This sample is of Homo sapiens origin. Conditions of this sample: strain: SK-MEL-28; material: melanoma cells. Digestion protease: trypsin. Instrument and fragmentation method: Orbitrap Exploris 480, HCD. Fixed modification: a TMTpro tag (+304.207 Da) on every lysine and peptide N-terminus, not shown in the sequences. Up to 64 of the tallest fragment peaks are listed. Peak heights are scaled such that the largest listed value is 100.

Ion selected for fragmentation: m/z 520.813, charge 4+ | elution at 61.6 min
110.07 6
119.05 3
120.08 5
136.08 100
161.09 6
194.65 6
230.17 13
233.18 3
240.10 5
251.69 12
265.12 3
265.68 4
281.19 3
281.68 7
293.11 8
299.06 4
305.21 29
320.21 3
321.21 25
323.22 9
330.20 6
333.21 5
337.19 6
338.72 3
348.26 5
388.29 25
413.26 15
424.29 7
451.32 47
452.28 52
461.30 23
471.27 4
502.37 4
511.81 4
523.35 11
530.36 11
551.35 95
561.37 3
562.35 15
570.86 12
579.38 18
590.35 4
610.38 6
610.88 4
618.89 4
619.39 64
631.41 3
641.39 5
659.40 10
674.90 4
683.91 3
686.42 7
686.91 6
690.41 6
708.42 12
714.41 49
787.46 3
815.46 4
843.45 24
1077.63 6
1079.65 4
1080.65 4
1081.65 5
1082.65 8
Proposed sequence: FVYEPKEQK (0.99)
Modifications: only the fixed ones
Formula: C79[13C]21H157N15[15N]6O25
Theoretical neutral mass: 2079.2186 Da
Cleavages seen: 8 of 8
Protein: Gamma-interferon-inducible protein 16 (IFI16, Q16666)
Peaks accounted for:
ion	m/z
F immonium	120.08
Y immonium	136.08
internal YE-CO	265.12
y2-NH3^2	281.68
internal YE	293.11
tag ion	305.21
y5^3	413.26
a1	424.29
y1	451.32
b1	452.28
internal PK-CO	502.37
a2	523.35
internal PK	530.36
b2	551.35
y2-H2O	561.37
y2-NH3	562.35
y4^2	570.86
y2	579.38
y5-H2O^2	610.38
y5-NH3^2	610.88
y5^2	619.39
internal EPK-H2O	641.39
internal EPK	659.40
y6-H2O^2	674.90
y6^2	683.91
a3	686.42
b6^2	686.91
y3-H2O	690.41
y3	708.42
b3	714.41
internal PKEQ	787.46
b8^2	815.46
b4	843.45